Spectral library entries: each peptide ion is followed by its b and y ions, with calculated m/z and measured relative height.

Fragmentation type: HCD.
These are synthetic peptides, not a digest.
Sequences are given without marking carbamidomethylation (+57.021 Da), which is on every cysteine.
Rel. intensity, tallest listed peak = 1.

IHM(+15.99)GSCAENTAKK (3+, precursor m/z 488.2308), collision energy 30
  mz 147.113 intens 0.39 (y1)
  mz 251.150 intens 0.88 (b2)
  mz 271.623 intens 0.06 (b5^2)
  mz 275.208 intens 0.33 (y2)
  mz 281.171 intens 0.14 (y5^2)
  mz 345.693 intens 0.11 (y6^2)
  mz 346.245 intens 0.29 (y3)
  mz 351.639 intens 0.16 (b6^2)
  mz 381.211 intens 0.06 (y7^2)
  mz 387.157 intens 0.07 (b7^2)
  mz 398.186 intens 0.17 (b3)
  mz 447.293 intens 0.37 (y4)
  mz 451.678 intens 0.04 (b8^2)
  mz 455.207 intens 0.05 (b4)
  mz 461.227 intens 0.23 (y8^2)
  mz 504.743 intens 0.13 (y9^2)
  mz 533.253 intens 0.23 (y10^2)
  mz 542.239 intens 0.26 (b5)
  mz 561.336 intens 1.00 (y5)
  mz 606.771 intens 0.74 (y11^2)
  mz 675.300 intens 0.37 (y12^2)
  mz 690.378 intens 0.81 (y6)
  mz 702.270 intens 0.37 (b6)
  mz 761.415 intens 0.64 (y7)
  mz 773.307 intens 0.38 (b7)
  mz 902.349 intens 0.18 (b8)
  mz 921.446 intens 0.11 (y8)
  mz 1065.499 intens 0.04 (y10)

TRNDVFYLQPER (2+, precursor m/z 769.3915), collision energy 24
  mz 175.119 intens 0.57 (y1)
  mz 258.156 intens 0.16 (b2)
  mz 401.214 intens 0.35 (y3)
  mz 487.226 intens 0.92 (b4)
  mz 529.273 intens 0.16 (y4)
  mz 586.294 intens 0.14 (b5)
  mz 642.357 intens 0.09 (y5)
  mz 718.868 intens 0.06 (y11^2)
  mz 733.363 intens 0.06 (b6)
  mz 805.420 intens 0.15 (y6)
  mz 896.426 intens 0.06 (b7)
  mz 952.489 intens 0.31 (y7)
  mz 1009.510 intens 0.19 (b8)
  mz 1051.557 intens 1.00 (y8)
  mz 1137.569 intens 0.67 (b9)
  mz 1166.584 intens 0.05 (y9)
  mz 1280.627 intens 0.41 (y10)
  mz 1363.664 intens 0.42 (b11)

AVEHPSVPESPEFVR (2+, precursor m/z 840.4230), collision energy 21
  mz 175.119 intens 0.07 (y1)
  mz 409.214 intens 0.17 (b8^2)
  mz 421.256 intens 0.05 (y3)
  mz 437.214 intens 0.97 (b4)
  mz 534.267 intens 0.04 (b5)
  mz 621.299 intens 0.05 (b6)
  mz 622.320 intens 0.11 (y11^2)
  mz 647.351 intens 0.04 (y5)
  mz 690.849 intens 0.37 (y12^2)
  mz 720.367 intens 0.64 (b7)
  mz 734.383 intens 0.10 (y6)
  mz 755.370 intens 0.25 (y13^2)
  mz 804.904 intens 0.02 (y14^2)
  mz 946.463 intens 0.06 (b9)
  mz 960.479 intens 0.83 (y8)
  mz 1033.495 intens 0.03 (b10)
  mz 1059.547 intens 0.05 (y9)
  mz 1146.579 intens 0.08 (y10)
  mz 1243.632 intens 1.00 (y11)
  mz 1406.659 intens 0.02 (b13)
  mz 1505.727 intens 0.04 (b14)

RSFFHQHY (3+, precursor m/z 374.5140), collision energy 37
  mz 182.081 intens 0.46 (y1)
  mz 244.140 intens 0.65 (b2)
  mz 292.632 intens 0.07 (y4^2)
  mz 319.140 intens 0.47 (y2)
  mz 338.172 intens 0.09 (b5^2)
  mz 366.167 intens 0.01 (y5^2)
  mz 391.209 intens 1.00 (b3)
  mz 402.201 intens 0.05 (b6^2)
  mz 447.199 intens 0.03 (y3)
  mz 538.277 intens 0.85 (b4)
  mz 584.258 intens 0.05 (y4)
  mz 675.336 intens 0.41 (b5)
  mz 803.395 intens 0.10 (b6)